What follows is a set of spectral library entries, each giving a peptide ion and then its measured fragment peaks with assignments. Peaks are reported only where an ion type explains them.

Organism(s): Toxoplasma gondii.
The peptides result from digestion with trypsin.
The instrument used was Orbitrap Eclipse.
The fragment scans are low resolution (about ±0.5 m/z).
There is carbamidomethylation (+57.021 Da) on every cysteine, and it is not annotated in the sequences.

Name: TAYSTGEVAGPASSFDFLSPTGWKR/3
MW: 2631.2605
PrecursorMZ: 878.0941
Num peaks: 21
136.13 88 immonium Y
145.05 36 a2
173.10 39 b2
175.17 25 y1
274.11 31 y4++
744.61 52 y6
764.48 43 y13++
831.63 74 y7
832.58 32 y7 M+1
848.73 68 y15++
912.83 89 y17++
944.71 36 y8
962.39 42 y18++
1054.98 35 y20++
1091.61 42 y9
1092.64 32 y9 M+1
1105.86 28 y21++
1149.04 100 y22++
1353.85 27 y11
1440.78 31 y12
1527.89 31 y13
Est. probability: 99%

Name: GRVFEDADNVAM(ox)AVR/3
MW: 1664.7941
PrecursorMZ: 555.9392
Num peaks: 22
175.17 11 y1
214.31 7 b2
282.24 6 y5++
345.27 18 y3
460.38 12 b4
492.33 37 y4
493.38 8 y4 M+1
502.84 7 b9++
552.54 12 b10++
563.37 100 y5
564.32 27 y5 M+1
589.41 16 b5
662.46 14 y6
686.50 7 b6-H2O
704.42 39 b6
705.38 12 b6 M+1
775.46 21 b7
890.54 40 b8
986.53 7 b9-H2O
987.54 11 b9-NH3
1004.60 63 b9
1005.61 33 b9 M+1
Est. probability: 99%

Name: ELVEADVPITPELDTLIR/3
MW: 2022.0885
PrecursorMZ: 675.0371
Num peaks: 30
175.13 7 y1
215.14 16 a2
243.15 15 b2
324.21 10 b3-H2O
342.19 7 b3
453.29 8 b4-H2O
478.98 74 y8++
502.45 17 y4
503.40 6 y4 M+1
529.53 22 y9++
617.42 18 y5
618.33 8 y5 M+1
625.61 16 y11-H2O++
634.58 7 y11++
639.43 13 b6-H2O
657.40 27 b6
658.38 12 b6 M+1
730.56 32 y6
731.55 15 y6 M+1
738.47 8 b7-H2O
756.45 29 b7
757.52 17 b7 M+1
859.62 24 y7
860.60 12 y7 M+1
956.68 100 y8
957.63 61 y8 M+1
1057.71 26 y9
1058.69 18 y9 M+1
1267.88 10 y11
1268.91 7 y11 M+1
Est. probability: 99%

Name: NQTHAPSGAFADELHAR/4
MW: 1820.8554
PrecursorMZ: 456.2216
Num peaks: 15
110.08 39 immonium H
120.12 100 immonium F
157.10 11 y1-H2O
175.08 19 y1
246.13 15 y2
383.25 32 y3
406.36 34 y7++
448.21 19 y13+++
479.91 24 y8++
496.25 22 y4
625.39 22 y5
740.43 35 y6
811.42 28 y7
812.49 18 y7 M+1
958.48 11 y8
Est. probability: 99%